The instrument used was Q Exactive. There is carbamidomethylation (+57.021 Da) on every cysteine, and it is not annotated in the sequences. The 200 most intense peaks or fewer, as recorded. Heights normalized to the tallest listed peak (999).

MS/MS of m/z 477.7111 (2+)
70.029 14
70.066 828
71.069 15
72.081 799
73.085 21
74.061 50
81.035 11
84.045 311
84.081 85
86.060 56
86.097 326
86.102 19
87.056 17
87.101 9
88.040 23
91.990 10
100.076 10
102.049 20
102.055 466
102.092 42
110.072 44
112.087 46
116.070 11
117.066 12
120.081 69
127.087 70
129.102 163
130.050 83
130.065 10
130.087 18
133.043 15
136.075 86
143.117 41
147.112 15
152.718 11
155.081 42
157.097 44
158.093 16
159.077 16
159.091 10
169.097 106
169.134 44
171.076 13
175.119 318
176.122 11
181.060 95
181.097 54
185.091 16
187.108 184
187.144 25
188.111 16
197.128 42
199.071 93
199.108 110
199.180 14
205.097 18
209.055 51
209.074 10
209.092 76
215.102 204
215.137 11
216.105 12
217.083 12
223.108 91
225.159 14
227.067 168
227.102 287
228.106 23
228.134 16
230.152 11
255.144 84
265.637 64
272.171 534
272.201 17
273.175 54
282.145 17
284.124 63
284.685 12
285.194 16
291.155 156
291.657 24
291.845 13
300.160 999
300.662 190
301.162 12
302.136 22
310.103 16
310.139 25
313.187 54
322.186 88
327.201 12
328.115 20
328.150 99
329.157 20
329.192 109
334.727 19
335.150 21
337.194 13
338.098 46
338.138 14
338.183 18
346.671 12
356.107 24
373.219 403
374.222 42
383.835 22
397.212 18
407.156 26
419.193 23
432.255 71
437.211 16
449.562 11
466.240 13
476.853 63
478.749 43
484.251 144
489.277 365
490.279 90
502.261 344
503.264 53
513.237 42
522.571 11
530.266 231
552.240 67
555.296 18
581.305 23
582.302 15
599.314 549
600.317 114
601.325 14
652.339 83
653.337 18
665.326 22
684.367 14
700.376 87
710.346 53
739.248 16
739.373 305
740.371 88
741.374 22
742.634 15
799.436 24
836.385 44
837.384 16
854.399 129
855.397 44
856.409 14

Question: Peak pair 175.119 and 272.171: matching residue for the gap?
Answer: Measured gap 97.052 versus residue mass 97.053: a match to proline (P).

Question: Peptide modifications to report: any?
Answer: Yes, as follows: ammonia loss on the N-terminus.

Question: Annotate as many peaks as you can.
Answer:
- y(1) +R, 175.119
- y(2) +P, 272.171
- y(3) +T, 373.219
- y(4) +E, 502.261
- y(5) +P, 599.314
- y(5)^2, 300.160
- b(2) +(-17.03)-QD, 227.067
- b(3) +E, 356.107
- y(1)-NH3, 158.093
- y(2)-NH3, 255.144
- y(4)-H2O, 484.251
- y(5)-H2O, 581.305
- y(5)-H2O^2, 291.155
- y(6)-H2O, 710.346
- b(2)-H2O, 209.055
- b(3)-H2O, 338.098
- a(1), 84.045
- a(2), 199.071
- a(3), 328.115
- int(TP-H2O), 181.097
- int(TP), 199.108
- int(EP-H2O), 209.092
- int(EP), 227.102
- int(PET-H2O), 310.139
- int(PET), 328.150
- P immonium, 70.066
- T immonium, 74.061
- D immonium, 88.040
- E immonium, 102.055
- R-NH3 immonium, 112.087
- P immonium 13C, 71.069
- y(1) 13C, 176.122
- int(EP) 13C, 228.106
- y(2) 13C, 273.175
- y(5)-H2O^2 13C, 291.657
- y(5)^2 13C, 300.662
- y(5)^2 13C2, 301.162
- int(PET) 13C, 329.157
- y(3) 13C, 374.222
- y(4) 13C, 503.264
- y(5)-H2O 13C, 582.302
- y(5) 13C, 600.317
- y(5) 13C2, 601.325

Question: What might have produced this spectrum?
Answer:
* (-17.03)-QDEPETPR (0.99)

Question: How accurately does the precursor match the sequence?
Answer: We calculate m/z 477.7118, so the error is -1.5 ppm.